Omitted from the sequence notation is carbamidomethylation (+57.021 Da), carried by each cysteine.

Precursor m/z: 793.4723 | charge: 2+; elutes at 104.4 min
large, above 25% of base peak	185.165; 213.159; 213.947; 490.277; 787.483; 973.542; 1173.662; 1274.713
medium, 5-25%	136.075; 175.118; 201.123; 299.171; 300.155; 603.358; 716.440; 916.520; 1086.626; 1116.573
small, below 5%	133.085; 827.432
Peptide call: VLVTSLGEALLPFAR
Certainty: 0.99
Alternative assignments: none close
Modified residues: none; Monoisotopic mass: 1584.9239 Da; Error: +3.9 ppm; Cleavages seen: 11 of 14; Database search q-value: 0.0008; Stretches of unproven order: V1-L2, P12-A14
Identified fragments: [(973.54, "y9"), (213.16, "b2"), (490.28, "y4"), (185.17, "a2"), (1274.71, "y12"), (1173.66, "y11"), (787.48, "y7"), (1086.63, "y10"), (603.36, "y5"), (201.12, "int(VT)"), (300.16, "int(LGE)"), (916.52, "y8"), (716.44, "y6"), (175.12, "y1")]

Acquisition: Ancient dental calculus from individuals at archaeological sites in the Eastern Eurasian steppe was analysed by shotgun proteomics to detect dietary milk proteins. The aim was to date the onset of ruminant and horse dairying across about 5000 years. Recorded for this sample: organism: Homo sapiens (ancient); material: dental calculus; extract: demineralized, SP3 protein extraction. Protein cleavage by trypsin. The peptides were measured on Q Exactive.